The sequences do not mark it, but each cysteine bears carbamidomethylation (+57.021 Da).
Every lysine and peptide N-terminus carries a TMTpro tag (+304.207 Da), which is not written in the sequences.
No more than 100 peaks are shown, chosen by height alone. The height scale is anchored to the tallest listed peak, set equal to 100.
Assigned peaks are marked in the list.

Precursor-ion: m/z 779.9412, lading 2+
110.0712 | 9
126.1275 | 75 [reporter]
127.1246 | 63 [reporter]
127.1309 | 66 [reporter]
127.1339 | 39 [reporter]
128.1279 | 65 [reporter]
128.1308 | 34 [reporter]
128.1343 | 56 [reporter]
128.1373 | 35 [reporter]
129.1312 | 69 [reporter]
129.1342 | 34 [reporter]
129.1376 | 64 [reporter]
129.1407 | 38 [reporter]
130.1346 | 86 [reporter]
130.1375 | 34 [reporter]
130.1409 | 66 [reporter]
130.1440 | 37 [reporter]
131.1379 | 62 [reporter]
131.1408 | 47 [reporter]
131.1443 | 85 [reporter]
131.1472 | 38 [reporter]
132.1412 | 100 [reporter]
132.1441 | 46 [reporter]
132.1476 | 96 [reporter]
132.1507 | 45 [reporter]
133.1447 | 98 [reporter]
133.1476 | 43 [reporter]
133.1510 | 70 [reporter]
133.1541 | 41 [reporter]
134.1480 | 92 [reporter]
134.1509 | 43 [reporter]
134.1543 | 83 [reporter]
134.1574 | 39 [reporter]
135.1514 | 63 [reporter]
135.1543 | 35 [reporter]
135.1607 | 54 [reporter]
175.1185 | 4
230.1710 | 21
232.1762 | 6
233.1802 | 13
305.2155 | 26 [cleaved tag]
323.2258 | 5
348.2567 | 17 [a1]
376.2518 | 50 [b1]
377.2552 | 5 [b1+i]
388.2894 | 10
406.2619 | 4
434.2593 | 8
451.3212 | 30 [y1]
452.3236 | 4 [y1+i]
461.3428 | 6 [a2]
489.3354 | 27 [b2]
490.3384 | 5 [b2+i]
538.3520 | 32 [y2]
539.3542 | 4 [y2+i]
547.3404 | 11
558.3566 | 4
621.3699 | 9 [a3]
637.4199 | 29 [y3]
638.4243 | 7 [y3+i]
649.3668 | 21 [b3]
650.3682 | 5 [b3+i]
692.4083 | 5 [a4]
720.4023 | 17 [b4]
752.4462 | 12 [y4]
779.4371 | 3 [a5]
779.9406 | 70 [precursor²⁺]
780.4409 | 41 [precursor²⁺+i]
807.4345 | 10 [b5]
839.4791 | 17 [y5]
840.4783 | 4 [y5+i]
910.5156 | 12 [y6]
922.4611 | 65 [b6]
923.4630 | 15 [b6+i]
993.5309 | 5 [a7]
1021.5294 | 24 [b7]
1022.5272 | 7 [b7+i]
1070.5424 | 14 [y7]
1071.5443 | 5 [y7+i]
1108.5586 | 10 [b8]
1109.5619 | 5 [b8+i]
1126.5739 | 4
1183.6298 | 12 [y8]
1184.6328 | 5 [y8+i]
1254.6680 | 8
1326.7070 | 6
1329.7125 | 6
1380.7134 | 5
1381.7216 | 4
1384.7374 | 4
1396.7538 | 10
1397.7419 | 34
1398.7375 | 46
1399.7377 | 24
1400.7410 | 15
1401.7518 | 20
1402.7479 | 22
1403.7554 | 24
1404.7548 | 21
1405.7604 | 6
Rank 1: ALCASDVSK [0.99]
Modified residues: only the fixed ones | Chemical formula: C54[13C]14H117N13[15N]4O21S | Error: -0.2 ppm | Explained intensity: 88% | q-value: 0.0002 | From protein: Twisted gastrulation protein homolog 1 (TWSG1, Q9GZX9)

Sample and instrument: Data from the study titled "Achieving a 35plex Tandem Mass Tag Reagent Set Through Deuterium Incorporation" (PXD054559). organism=Homo sapiens. Recorded for this sample: material: cells. The peptides result from digestion with trypsin. Tandem mass spectra were obtained by HCD.